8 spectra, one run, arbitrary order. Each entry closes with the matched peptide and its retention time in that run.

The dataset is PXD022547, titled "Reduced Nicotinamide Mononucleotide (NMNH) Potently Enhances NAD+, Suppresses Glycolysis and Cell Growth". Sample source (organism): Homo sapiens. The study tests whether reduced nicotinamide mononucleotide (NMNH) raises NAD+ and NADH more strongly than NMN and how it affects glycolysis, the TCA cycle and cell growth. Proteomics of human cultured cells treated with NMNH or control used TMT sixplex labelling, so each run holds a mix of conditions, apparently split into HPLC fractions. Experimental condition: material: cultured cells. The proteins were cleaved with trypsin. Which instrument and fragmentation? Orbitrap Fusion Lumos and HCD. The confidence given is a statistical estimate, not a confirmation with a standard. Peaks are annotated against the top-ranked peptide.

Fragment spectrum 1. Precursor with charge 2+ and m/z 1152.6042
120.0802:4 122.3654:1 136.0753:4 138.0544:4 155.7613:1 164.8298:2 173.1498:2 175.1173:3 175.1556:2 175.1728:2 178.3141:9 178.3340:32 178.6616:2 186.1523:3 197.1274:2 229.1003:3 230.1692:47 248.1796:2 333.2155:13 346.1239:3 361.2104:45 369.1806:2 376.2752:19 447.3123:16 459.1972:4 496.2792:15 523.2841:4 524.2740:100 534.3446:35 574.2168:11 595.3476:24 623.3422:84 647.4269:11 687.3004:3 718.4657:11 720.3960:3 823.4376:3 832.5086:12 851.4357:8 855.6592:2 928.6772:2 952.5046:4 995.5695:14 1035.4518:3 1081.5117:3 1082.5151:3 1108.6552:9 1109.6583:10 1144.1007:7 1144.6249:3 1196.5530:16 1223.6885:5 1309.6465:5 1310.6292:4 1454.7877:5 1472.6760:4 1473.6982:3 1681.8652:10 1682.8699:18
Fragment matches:
mz,ion
376.2752,y1 +K(+229.16)
447.3123,y2 +A
534.3446,y3 +S
647.4269,y4 +I
718.4657,y5 +A
832.5086,y6 +N
995.5695,y7 +Y
1108.6552,y8 +I
1223.6885,y9 +D
1681.8652,y13
361.2104,b1 +(+229.16)-M
524.2740,b2 +Y
623.3422,b3 +V
720.3960,b4 +P
851.4357,b5 +M
1196.5530,b8 +TED
1309.6465,b9 +I
333.2155,a1
496.2792,a2
595.3476,a3
823.4376,a5
1144.1007,precursor-NH3^2
197.1274,internal VP
229.1003,internal PM
346.1239,internal TED
574.2168,internal PMTED
687.3004,internal PMTEDI
136.0753,Y immonium
230.1692,cleaved tag
1109.6583,y8 M+1
1682.8699,y13 M+1
Assignment: (+229.16)-MYVPMTEDIYNAISAK(+229.16) (secure)
Elution time: 94.1 minutes

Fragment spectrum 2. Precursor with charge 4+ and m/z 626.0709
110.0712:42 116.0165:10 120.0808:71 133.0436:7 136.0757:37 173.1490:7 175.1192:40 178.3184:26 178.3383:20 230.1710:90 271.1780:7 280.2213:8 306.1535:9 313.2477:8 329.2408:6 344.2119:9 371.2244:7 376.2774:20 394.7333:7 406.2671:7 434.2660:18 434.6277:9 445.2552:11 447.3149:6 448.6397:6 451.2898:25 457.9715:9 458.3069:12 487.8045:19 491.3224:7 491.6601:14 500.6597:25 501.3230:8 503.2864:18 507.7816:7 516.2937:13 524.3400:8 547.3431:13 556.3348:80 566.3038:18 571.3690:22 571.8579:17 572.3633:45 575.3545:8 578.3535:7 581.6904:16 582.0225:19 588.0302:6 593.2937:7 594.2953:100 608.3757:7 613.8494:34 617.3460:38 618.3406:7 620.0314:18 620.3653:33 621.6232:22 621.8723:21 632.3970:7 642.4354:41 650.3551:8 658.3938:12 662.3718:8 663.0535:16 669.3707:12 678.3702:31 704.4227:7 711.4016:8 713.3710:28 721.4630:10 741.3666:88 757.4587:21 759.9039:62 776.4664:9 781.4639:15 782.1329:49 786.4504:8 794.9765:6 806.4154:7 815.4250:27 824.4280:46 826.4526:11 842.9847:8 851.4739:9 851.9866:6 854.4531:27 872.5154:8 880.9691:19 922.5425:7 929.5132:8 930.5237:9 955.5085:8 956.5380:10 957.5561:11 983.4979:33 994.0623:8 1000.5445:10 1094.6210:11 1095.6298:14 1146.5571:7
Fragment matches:
mz,ion
175.1192,y1 +R
445.2552,y4 +AQA
516.2937,y5 +A
617.3460,y6 +T
487.8045,y7^2 +K(+229.16)
556.3348,y8^2 +H
371.2244,y8^3
613.8494,y9^2 +D
678.3702,y10^2 +E
759.9039,y11^2 +Y
824.4280,y12^2 +E
880.9691,y13^2 +L
434.2660,b2 +(+229.16)-GF
594.2953,b3 +C(+57.02)
741.3666,b4 +F
854.4531,b5 +L
983.4979,b6 +E
1146.5571,b7 +Y
669.3707,y10-H2O^2
815.4250,y12-H2O^2
406.2671,a2
566.3038,a3
713.3710,a4
826.4526,a5
711.4016,internal DHK(+229.16)T
110.0712,H immonium
120.0808,F immonium
133.0436,C(cam) immonium
136.0757,Y immonium
230.1710,cleaved tag
Assignment: (+229.16)-GFC(+57.02)FLEYEDHK(+229.16)TAAQAR (secure)
Elution time: 51.2 minutes

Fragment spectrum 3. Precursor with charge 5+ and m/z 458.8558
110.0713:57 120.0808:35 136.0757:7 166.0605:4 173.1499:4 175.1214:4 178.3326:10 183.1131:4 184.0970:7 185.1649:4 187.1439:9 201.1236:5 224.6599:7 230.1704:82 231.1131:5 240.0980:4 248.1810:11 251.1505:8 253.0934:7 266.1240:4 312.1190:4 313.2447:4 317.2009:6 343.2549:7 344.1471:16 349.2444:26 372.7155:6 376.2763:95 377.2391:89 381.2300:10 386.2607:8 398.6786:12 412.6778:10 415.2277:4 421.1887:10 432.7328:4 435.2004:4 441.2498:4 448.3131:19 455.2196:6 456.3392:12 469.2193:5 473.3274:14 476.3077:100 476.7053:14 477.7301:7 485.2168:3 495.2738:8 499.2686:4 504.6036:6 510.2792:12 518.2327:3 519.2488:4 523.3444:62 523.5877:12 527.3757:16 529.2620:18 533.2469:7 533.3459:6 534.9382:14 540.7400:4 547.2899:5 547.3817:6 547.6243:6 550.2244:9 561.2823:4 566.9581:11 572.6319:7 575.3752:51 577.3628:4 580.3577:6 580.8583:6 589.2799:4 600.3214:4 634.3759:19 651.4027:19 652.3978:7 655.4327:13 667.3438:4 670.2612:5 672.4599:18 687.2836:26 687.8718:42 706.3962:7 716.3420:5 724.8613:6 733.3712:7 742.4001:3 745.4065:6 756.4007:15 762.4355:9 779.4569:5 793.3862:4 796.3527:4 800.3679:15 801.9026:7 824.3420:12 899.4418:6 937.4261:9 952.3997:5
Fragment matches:
mz,ion
376.2763,y1 +K(+229.16)
523.3444,y2 +F
651.4027,y3 +Q
779.4569,y4 +Q
733.3712,y9^2
801.9026,y10^2 +H
534.9382,y10^3
572.6319,y11^3 +I
377.2391,b1 +(+229.16)-F
476.3077,b2 +V
575.3752,b3 +V
687.8718,b9^2
756.4007,b10^2 +H
504.6036,b10^3
547.2899,b11^3 +Q
634.3759,y3-NH3
762.4355,y4-NH3
667.3438,y8-NH3^2
724.8613,y9-NH3^2
793.3862,y10-NH3^2
349.2444,a1
448.3131,a2
547.3817,a3
251.1505,internal IH
253.0934,internal HD
266.1240,internal HQ
435.2004,internal DRY
550.2244,internal DRYD
110.0713,H immonium
120.0808,F immonium
136.0757,Y immonium
230.1704,cleaved tag
547.6243,b11^3 M+1
Assignment: (+229.16)-FVVIHDRYDHQQFK(+229.16) (secure)
Elution time: 42.0 minutes

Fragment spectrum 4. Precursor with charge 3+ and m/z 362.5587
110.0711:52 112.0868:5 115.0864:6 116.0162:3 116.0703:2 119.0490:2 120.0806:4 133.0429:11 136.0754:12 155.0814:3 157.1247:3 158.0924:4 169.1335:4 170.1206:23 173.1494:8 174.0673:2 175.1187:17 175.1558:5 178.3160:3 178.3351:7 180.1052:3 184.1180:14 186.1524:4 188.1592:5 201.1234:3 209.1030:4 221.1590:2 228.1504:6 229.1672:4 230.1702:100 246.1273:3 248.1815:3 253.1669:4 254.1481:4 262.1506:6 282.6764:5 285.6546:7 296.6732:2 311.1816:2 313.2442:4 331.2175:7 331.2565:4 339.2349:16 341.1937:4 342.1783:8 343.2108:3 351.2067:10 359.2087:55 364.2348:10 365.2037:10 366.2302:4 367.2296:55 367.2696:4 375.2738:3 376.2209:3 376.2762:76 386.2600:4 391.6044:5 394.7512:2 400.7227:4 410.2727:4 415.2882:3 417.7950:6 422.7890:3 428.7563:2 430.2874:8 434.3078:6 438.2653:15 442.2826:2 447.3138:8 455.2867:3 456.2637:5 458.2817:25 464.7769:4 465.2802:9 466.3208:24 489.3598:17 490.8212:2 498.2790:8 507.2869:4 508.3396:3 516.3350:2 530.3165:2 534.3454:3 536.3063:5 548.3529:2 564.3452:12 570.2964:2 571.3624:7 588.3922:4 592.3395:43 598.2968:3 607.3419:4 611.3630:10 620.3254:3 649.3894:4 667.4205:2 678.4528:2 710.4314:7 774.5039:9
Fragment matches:
mz,ion
175.1187,y1 +R
262.1506,y2 +S
180.1052,y3^2 +P
359.2087,b1 +(+229.16)-E
458.2817,b2 +V
571.3624,b3 +L
364.2348,b4^2 +R
158.0924,y1-NH3
341.1937,y3-H2O
342.1783,y3-NH3
498.2790,y4-NH3
611.3630,y5-NH3
710.4314,b4-NH3
331.2175,a1
430.2874,a2
112.0868,R-NH3 immonium
230.1702,cleaved tag
Assignment: (+229.16)-EVLRPSR (secure)
Elution time: 21.6 minutes

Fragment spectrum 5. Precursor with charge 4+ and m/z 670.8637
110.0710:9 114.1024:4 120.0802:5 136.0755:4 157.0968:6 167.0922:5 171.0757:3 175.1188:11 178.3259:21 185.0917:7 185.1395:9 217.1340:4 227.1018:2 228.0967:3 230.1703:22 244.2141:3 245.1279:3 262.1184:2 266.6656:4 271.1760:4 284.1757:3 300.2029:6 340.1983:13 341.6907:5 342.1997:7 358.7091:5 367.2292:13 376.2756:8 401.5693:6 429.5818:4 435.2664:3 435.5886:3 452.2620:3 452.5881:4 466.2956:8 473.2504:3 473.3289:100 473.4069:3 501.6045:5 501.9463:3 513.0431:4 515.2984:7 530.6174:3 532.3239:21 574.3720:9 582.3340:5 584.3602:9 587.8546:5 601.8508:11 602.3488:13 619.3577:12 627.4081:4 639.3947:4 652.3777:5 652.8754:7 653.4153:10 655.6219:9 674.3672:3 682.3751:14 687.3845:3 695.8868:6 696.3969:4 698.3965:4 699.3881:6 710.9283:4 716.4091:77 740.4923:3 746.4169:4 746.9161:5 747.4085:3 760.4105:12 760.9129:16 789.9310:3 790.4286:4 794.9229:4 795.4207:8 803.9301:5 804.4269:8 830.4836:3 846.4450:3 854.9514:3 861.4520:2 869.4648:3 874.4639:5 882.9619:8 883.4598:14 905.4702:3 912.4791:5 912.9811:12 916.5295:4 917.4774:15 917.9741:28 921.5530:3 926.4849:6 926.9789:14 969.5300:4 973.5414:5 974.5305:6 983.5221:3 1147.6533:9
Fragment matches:
mz,ion
175.1188,y1 +R
435.2664,y3 +FL
532.3239,y4 +P
266.6656,y4^2
619.3577,y5 +S
716.4091,y6 +P
358.7091,y6^2
916.5295,y8 +SL
973.5414,y9 +G
367.2292,b1 +(+229.16)-H
466.2956,b2 +V
284.1757,b3^2 +T
682.3751,b4 +D
341.6907,b4^2
601.8508,b6^2 +YK(+229.16)
401.5693,b6^3
652.3777,b7^2 +T
695.8868,b8^2 +S
760.4105,b9^2 +E
803.9301,b10^2 +S
882.9619,b12^2 +TG
926.4849,b13^2 +S
271.1760,y2-NH3
515.2984,y4-NH3
698.3965,y6-H2O
699.3881,y6-NH3
687.3845,b8-NH3^2
794.9229,b10-H2O^2
795.4207,b10-NH3^2
917.4774,b13-H2O^2
917.9741,b13-NH3^2
157.0968,internal PS-CO
185.0917,internal PS
217.1340,internal PF-CO
245.1279,internal PF
110.0710,H immonium
120.0802,F immonium
136.0755,Y immonium
230.1703,cleaved tag
602.3488,b6^2 M+1
760.9129,b9^2 M+1
804.4269,b10^2 M+1
883.4598,b12^2 M+1
Assignment: (+229.16)-HVTDYK(+229.16)TSESTGSLPSPFLR (secure)
Elution time: 53.1 minutes

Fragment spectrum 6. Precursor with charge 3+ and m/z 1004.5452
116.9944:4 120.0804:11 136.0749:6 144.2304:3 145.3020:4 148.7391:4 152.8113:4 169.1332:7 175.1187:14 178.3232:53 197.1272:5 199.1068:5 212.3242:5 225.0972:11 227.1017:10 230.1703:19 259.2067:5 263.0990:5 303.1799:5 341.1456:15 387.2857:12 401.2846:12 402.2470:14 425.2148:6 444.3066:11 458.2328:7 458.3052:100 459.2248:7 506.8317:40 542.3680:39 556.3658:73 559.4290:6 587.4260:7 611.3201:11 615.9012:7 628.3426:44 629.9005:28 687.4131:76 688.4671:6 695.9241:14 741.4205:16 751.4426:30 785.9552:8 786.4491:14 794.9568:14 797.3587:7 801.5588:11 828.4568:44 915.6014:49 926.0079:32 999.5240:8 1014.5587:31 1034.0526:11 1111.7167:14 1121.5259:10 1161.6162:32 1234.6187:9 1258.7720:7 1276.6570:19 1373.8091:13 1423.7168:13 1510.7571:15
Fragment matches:
mz,ion
175.1187,y1 +R
303.1799,y2 +Q
402.2470,y3 +V
628.3426,y5 +PE
741.4205,y6 +L
828.4568,y7 +S
1014.5587,y9 +SV
1161.6162,y10 +F
1276.6570,y11 +D
1423.7168,y12 +F
1510.7571,y13 +S
587.4260,b1 +(+229.16)-K(+229.16)
688.4671,b2 +T
801.5588,b3 +L
401.2846,b3^2
915.6014,b4 +N
458.3052,b4^2
506.8317,b5^2 +P
1111.7167,b6 +V
556.3658,b6^2
1258.7720,b7 +F
629.9005,b7^2
1373.8091,b8 +D
687.4131,b8^2
751.4426,b9^2 +Q
794.9568,b10^2 +S
926.0079,b12^2 +FD
999.5240,b13^2 +F
611.3201,y5-NH3
785.9552,b10-H2O^2
786.4491,b10-NH3^2
1034.0526,b14-H2O^2
559.4290,a1
169.1332,internal PV-CO
197.1272,internal PV
199.1068,internal PE-CO
227.1017,internal PE
459.2248,internal PVFD
120.0804,F immonium
230.1703,cleaved tag
Assignment: (+229.16)-K(+229.16)TLNPVFDQSFDFSVSLPEVQR (secure)
Elution time: 89.3 minutes

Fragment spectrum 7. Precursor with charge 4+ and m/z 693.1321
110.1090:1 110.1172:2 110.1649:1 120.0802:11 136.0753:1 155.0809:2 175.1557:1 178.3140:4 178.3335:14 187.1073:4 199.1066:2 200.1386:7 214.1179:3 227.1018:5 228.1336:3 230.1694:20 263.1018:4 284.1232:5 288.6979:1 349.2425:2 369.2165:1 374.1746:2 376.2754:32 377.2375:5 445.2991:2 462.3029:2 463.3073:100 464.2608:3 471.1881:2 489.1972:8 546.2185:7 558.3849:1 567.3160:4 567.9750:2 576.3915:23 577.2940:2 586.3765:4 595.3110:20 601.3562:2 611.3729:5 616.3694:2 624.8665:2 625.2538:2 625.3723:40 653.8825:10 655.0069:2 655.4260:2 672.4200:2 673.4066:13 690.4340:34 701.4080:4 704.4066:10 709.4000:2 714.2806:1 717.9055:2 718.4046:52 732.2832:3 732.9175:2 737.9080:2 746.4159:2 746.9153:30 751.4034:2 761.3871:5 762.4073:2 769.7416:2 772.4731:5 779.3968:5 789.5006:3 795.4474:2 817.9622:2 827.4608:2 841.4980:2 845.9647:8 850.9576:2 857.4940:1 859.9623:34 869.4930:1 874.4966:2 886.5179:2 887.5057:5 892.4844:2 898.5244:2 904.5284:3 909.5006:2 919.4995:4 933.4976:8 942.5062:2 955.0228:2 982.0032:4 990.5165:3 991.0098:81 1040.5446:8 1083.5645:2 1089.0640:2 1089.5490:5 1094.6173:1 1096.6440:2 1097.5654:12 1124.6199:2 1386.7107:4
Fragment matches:
mz,ion
376.2754,y1 +K(+229.16)
463.3073,y2 +S
576.3915,y3 +L
288.6979,y3^2
690.4340,y4 +N
789.5006,y5 +V
904.5284,y6 +D
377.2375,b1 +(+229.16)-F
595.3110,b3 +SM
779.3968,b5 +PS
892.4844,b6 +L
625.3723,b7^2 +K(+229.16)
653.8825,b8^2 +G
718.4046,b9^2 +E
746.9153,b10^2 +G
795.4474,b11^2 +P
859.9623,b12^2 +E
933.4976,b13^2 +F
991.0098,b14^2 +D
1040.5446,b15^2 +V
1097.5654,b16^2 +N
445.2991,y2-H2O
558.3849,y3-H2O
672.4200,y4-H2O
673.4066,y4-NH3
772.4731,y5-NH3
886.5179,y6-H2O
887.5057,y6-NH3
577.2940,b3-H2O
761.3871,b5-H2O
616.3694,b7-H2O^2
709.4000,b9-H2O^2
737.9080,b10-H2O^2
850.9576,b12-H2O^2
982.0032,b14-H2O^2
349.2425,a1
567.3160,a3
751.4034,a5
155.0809,internal GP
199.1066,internal PE-CO
200.1386,internal NL-CO
214.1179,internal VN
227.1018,internal PE
228.1336,internal NL
263.1018,internal FD
284.1232,internal EGP
489.1972,internal PEFD
841.4980,internal PSLK(+229.16)GE
120.0802,F immonium
230.1694,cleaved tag
Assignment: (+229.16)-FSMPSLK(+229.16)GEGPEFDVNLSK(+229.16) (secure)
Elution time: 81.4 minutes

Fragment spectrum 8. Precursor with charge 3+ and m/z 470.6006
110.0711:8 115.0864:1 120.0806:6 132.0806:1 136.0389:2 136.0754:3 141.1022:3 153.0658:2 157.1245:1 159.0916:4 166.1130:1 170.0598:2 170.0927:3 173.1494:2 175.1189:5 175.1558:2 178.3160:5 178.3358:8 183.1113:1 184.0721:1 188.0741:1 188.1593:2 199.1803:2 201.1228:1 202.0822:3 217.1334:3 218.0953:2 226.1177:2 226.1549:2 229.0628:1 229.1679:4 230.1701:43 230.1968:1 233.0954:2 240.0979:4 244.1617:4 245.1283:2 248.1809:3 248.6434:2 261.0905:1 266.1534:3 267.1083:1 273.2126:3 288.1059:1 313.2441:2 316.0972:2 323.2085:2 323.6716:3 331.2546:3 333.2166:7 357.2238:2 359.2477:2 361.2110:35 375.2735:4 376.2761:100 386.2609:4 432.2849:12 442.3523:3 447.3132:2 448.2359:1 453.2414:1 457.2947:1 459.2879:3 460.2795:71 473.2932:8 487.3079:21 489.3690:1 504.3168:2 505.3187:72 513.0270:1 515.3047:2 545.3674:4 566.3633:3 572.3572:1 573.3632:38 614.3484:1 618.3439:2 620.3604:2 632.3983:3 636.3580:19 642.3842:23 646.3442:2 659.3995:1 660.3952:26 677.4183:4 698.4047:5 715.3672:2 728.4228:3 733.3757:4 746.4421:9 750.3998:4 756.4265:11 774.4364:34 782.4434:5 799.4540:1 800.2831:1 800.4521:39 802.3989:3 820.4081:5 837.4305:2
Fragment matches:
mz,ion
376.2761,y1 +K(+229.16)
505.3187,y2 +E
636.3580,y3 +M
750.3998,y4 +N
837.4305,y5 +S
361.2110,b1 +(+229.16)-M
460.2795,b2 +V
573.3632,b3 +L
660.3952,b4 +S
774.4364,b5 +N
359.2477,y1-NH3
487.3079,y2-H2O
618.3439,y3-H2O
733.3757,y4-NH3
820.4081,y5-NH3
642.3842,b4-H2O
756.4265,b5-H2O
333.2166,a1
432.2849,a2
545.3674,a3
632.3983,a4
746.4421,a5
183.1113,internal LS-H2O
184.0721,internal SN-H2O
201.1228,internal LS
202.0822,internal SN
233.0954,internal ME-CO
261.0905,internal ME
230.1701,cleaved tag
Assignment: (+229.16)-MVLSNMEK(+229.16) (secure)
Elution time: 51.2 minutes